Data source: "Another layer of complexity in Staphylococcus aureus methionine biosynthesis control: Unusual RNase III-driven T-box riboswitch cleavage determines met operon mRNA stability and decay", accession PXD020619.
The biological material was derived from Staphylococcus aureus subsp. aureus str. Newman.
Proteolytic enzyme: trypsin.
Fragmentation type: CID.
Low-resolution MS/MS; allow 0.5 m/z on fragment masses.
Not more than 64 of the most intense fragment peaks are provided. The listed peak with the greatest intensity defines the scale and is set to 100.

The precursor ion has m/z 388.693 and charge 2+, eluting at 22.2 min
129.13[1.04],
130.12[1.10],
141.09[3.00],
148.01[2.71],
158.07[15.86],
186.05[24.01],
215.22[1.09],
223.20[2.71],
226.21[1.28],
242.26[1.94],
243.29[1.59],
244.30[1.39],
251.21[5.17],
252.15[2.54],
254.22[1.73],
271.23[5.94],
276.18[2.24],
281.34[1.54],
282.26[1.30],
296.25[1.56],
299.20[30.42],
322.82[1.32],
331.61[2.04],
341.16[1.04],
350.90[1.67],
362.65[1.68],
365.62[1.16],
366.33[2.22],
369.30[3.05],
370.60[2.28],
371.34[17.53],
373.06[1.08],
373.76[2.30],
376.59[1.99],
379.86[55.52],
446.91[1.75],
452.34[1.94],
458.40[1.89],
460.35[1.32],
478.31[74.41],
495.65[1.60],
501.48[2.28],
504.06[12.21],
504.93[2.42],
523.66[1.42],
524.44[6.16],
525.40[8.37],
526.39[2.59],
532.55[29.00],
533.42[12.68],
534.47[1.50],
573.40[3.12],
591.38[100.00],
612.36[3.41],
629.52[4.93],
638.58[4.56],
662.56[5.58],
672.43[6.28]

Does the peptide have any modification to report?
No, nothing to report.

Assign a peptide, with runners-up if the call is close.
NALSDKE
Estimated confidence: 0.99
Other possibilities: -

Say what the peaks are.
148.01: y1
158.07: a2
186.05: b2
271.23: a3
276.18: y2
299.20: b3
369.30: b4-NH3
379.86: parent-H2O(2+)
478.31: y4
501.48: b5
573.40: y5-H2O
591.38: y5
612.36: b6-NH3
629.52: b6
662.56: y6

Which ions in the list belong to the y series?
y1, y2, y4, y5 and y6.

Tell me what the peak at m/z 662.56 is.
Identity of m/z 662.56: y6 - the last 6 residues (ALSDKE), charge 1+.

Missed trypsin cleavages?
Missed cleavage count: 1; located after K6.

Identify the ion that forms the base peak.
The peak at m/z 591.38 is the ion y5, which here means the last 5 residues (LSDKE), charge 1+.